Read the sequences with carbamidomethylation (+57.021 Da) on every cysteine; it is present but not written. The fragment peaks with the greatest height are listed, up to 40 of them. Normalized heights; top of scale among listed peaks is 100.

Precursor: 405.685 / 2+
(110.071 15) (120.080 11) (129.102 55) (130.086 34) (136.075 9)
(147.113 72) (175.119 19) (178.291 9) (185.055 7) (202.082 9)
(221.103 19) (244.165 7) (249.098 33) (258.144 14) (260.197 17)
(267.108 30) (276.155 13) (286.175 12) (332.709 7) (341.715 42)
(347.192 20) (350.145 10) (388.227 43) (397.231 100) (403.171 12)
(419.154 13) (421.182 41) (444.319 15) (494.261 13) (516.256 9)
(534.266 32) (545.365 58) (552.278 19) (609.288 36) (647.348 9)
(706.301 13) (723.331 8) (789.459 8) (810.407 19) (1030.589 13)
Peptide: SNDFAEK (99%)
Elemental formula: C34H51N9O14 | Calculated mass: 809.3555 Da | Explained intensity: 33% | Protein's organism: Mus musculus
Peak assignments: imm. F (120.08) | y(1)-H2O (129.10) | y(1)-NH3 (130.09) | y(1) (147.11) | b(2)-NH3 (185.06) | b(2) (202.08) | y(2)-H2O (258.14) | y(2) (276.16) | y(3) (347.19) | y(4) (494.26) | y(5) (609.29) | y(6)-NH3 (706.30) | y(6) (723.33)

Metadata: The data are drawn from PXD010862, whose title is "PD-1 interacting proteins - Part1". Sample: Mus musculus. Digestion: trypsin. Which instrument? Orbitrap Fusion Lumos. Multiply charged fragments may be listed at their singly charged m/z, since the data were charge-deconvoluted.